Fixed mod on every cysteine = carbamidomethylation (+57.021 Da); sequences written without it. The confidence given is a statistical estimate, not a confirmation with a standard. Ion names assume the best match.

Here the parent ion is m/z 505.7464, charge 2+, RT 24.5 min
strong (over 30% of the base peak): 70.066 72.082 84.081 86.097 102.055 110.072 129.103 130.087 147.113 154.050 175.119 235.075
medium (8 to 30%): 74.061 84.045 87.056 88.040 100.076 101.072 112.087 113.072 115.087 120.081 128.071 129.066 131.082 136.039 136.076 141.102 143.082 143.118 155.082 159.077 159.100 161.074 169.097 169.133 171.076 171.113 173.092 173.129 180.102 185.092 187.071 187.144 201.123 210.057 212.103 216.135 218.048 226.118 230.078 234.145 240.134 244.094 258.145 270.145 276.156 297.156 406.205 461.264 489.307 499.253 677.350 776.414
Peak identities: 147.113 -> y1; 234.145 -> y2; 677.350 -> y7; 776.414 -> y8; 235.075 -> b2; 129.103 -> y1-18; 130.087 -> y1-17; 216.135 -> y2-18; 171.076 -> b2-64; 270.145 -> b3-64; 240.134 -> int GLS-18; 244.094 -> int EGG; 258.145 -> int GLS; 72.082 -> imm V; 84.045 -> imm E-18; 84.081 -> imm K-17; 86.097 -> imm L/I; 102.055 -> imm E
Best hit: SM(ox)VSEGGLSK
Certainty: 99%
Chemical formula: C40H71N11O17S
Calculated monoisotopic mass: 1009.4750 Da
Mass error: +3.2 ppm
Share of listed intensity explained: 45%
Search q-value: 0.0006
Source protein: Ribosomal RNA-processing protein 12-like conserved domain-containing protein (CELE_Y46E12BL.2, Q965N8)
Residues: 84-93

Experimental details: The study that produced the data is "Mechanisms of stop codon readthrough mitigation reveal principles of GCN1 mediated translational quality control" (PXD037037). Species listed for the study: Caenorhabditis elegans and Homo sapiens. enzyme=trypsin. The fragmentation method was HCD, and the measurements were made on Q Exactive HF.